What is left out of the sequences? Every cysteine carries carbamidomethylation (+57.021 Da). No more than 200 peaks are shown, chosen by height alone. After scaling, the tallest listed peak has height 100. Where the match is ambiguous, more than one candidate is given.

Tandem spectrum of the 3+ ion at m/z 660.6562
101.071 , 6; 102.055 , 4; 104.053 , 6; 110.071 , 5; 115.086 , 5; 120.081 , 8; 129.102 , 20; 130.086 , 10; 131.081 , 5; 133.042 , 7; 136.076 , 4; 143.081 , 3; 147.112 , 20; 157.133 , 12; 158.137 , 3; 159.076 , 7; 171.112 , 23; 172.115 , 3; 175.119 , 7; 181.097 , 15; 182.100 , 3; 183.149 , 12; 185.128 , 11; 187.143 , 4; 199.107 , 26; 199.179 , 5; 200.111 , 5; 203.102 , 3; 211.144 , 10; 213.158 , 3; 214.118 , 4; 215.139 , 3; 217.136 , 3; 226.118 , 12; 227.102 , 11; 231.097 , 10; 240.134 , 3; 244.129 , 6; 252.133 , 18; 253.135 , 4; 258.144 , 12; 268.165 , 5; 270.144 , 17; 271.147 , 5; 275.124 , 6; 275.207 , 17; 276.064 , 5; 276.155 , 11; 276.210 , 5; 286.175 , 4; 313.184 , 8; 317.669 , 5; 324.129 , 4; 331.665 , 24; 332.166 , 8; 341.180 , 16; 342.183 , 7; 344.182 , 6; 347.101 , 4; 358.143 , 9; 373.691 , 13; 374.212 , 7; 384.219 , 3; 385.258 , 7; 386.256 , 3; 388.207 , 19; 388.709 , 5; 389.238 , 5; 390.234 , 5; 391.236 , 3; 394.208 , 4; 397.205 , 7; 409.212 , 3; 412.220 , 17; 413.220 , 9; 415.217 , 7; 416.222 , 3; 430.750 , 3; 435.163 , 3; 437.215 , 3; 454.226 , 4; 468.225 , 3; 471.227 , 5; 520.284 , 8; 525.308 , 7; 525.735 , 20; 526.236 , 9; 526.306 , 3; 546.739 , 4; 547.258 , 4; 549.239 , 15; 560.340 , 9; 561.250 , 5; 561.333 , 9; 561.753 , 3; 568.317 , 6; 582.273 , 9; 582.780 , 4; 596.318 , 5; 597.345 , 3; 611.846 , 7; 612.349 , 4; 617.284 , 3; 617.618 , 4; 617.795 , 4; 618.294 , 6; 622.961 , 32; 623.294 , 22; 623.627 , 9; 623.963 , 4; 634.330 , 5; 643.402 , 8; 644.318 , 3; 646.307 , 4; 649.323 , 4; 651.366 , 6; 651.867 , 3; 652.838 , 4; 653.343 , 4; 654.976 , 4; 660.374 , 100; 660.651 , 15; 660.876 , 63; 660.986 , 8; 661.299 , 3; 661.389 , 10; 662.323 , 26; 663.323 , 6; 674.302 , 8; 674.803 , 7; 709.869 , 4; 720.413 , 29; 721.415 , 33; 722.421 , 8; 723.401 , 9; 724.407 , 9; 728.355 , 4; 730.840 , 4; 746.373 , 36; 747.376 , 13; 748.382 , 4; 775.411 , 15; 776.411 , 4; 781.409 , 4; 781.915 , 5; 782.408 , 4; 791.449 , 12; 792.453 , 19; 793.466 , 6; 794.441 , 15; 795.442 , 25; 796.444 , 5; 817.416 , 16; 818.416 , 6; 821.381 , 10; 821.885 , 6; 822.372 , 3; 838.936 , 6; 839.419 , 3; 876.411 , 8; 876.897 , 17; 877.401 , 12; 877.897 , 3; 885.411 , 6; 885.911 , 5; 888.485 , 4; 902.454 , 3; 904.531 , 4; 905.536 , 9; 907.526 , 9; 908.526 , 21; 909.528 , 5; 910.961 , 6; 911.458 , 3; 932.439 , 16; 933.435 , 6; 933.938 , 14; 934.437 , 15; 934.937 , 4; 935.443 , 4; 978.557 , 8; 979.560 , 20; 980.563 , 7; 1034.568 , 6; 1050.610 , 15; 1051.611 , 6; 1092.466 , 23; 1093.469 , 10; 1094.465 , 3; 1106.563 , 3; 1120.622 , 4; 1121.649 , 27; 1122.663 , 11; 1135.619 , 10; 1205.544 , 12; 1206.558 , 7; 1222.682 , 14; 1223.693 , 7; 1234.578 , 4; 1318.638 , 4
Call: LPQGEHLLCDAPEMIEK (high, 99%)
Chemical formula: C85H138N22O28S2 | Monoisotopic mass: 1978.9492 Da | Precursor mass error: -1.2 ppm | Cleavages seen: 15 of 16 | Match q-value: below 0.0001 | Source protein: Coatomer subunit beta (AXG93_369s1130, A0A176VSJ2) | Location: 161-177 | Taxon: Marchantia polymorpha | Observed mass: 1978.947 Da | Order not shown by the fragments: G4-E5
Assigned peaks: 147.112 = y1; 276.155 = y2; 389.238 = y3; 649.323 = y5; 746.373 = y6; 373.691 = y6 2+; 817.416 = y7; 409.212 = y7 2+; 932.439 = y8; 1092.466 = y9; 546.739 = y9 2+; 1205.544 = y10; 1318.638 = y11; 728.355 = y12 2+; 821.381 = y14 2+; 885.411 = y15 2+; 933.938 = y16 2+; 622.961 = y16 3+; 211.144 = b2; 662.323 = b6; 331.665 = b6 2+; 775.411 = b7; 388.207 = b7 2+; 888.485 = b8; 582.273 = b10 2+; 1234.578 = b11; 617.795 = b11 2+; 730.840 = b13 2+; 129.102 = y1-H2O; 130.086 = y1-NH3; 258.144 = y2-H2O; 876.411 = y15-H2O 2+; 876.897 = y15-NH3 2+; 644.318 = b6-H2O; 183.149 = a2; 634.330 = a6; 654.976 = precursor-NH3 3+; 660.651 = precursor 3+; 324.129 = int GEH; 347.101 = int CDA; 358.143 = int PEM; 437.215 = int GEHL; 471.227 = int PEMI; 549.239 = int PQGEH; 101.071 = imm(Q); 102.055 = imm(E); 104.053 = imm(M); 110.071 = imm(H); 133.042 = imm(C(cam)); 332.166 = b6 2+ iso1; 388.709 = b7 2+ iso1; 618.294 = b11 2+ iso1; 623.294 = y16 3+ iso1; 623.627 = y16 3+ iso2; 623.963 = y16 3+ iso3; 660.986 = precursor 3+ iso1; 663.323 = b6 iso1; 747.376 = y6 iso1; 748.382 = y6 iso2; 776.411 = b7 iso1; 818.416 = y7 iso1; 821.885 = y14 2+ iso1; 877.401 = y15-NH3 2+ iso1; 877.897 = y15-NH3 2+ iso2; 885.911 = y15 2+ iso1; 933.435 = y8 iso1; 934.437 = y16 2+ iso1; 934.937 = y16 2+ iso2; 935.443 = y16 2+ iso3; 1093.469 = y9 iso1; 1094.465 = y9 iso2

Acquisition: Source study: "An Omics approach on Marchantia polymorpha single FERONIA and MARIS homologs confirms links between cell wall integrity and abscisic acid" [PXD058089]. The sample was obtained from Marchantia polymorpha. The sample: run type: fraction series; material: thallus with rhizoids; pooled conditions: Tak-1, Tak-2, Mpfer-1, Mpmri-1; extract: strong cation exchange fractionation; fraction: SCX fraction 8. Protein cleavage by trypsin. Instrument and fragmentation method: Q Exactive Plus, HCD.